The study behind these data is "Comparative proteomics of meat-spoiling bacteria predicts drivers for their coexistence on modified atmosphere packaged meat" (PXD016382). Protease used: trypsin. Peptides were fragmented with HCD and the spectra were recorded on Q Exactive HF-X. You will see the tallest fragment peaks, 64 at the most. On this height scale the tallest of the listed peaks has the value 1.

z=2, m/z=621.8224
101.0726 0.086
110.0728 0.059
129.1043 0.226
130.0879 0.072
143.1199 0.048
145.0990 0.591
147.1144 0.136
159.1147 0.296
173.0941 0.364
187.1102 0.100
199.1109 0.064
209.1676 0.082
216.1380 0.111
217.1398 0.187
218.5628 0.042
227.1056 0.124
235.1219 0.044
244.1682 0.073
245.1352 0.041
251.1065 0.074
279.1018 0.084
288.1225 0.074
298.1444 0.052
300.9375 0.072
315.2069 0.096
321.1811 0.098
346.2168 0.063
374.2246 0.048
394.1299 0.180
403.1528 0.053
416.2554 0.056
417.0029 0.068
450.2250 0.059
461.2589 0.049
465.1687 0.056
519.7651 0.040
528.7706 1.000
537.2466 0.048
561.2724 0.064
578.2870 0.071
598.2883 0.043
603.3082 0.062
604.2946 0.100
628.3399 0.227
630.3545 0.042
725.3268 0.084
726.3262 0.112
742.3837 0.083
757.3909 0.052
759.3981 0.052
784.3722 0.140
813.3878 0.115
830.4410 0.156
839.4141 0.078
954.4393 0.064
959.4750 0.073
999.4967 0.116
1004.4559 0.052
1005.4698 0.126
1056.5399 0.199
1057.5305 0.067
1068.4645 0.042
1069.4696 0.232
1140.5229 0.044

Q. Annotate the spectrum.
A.
147.1144  y1
244.1682  y2
630.3545  y5
759.3981  y6
830.4410  y7
959.4750  y8
1056.5399  y9
528.7706  y9^2+
187.1102  b2
129.1043  y1-H2O
130.0879  y1-NH3
519.7651  y9-H2O^2+
159.1147  a2
298.1444  PEA internal

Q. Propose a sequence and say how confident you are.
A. SVPEAEEEKPK
Reliability: 99%
Probably mixed in: TADDLM[+15.9949]QESSK (2+), giving b2 173.0941, b3 288.1225, y3 321.1811, b4 403.1528, y4 450.2250, y5 578.2870, y6 725.3268, y9 1068.4645